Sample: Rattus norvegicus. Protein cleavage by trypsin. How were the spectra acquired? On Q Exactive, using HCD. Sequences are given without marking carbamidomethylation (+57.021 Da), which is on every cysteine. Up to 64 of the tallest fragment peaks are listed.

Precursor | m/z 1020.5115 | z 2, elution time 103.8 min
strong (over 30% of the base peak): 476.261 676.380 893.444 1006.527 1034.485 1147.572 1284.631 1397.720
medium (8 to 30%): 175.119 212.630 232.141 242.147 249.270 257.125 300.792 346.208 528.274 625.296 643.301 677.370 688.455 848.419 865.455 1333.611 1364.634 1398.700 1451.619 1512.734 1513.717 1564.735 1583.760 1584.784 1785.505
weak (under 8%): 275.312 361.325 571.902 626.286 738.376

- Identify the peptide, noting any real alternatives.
  LSGAQADLHIGEGDSIPFGR
Reliability: near certain
Close rivals: none found

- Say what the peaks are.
  y1 = 175.119; y2 = 232.141; y4 = 476.261; y6 = 676.380; y8 = 848.419; y10 = 1034.485; y11 = 1147.572; y12 = 1284.631; y13 = 1397.720; y14 = 1512.734; y15 = 1583.760; b6 = 528.274; b7 = 643.301; b9 = 893.444; b10 = 1006.527; b14 = 1364.634; b16 = 1564.735; b7-H2O = 625.296; b7-NH3 = 626.286; b8-H2O = 738.376; internal GAQ = 257.125

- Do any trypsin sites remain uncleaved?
  Zero missed sites.

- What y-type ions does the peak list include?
  y1, y2, y4, y6, y8, y10, y11, y12, y13, y14 and y15.

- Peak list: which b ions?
  b6, b7, b9, b10, b14 and b16.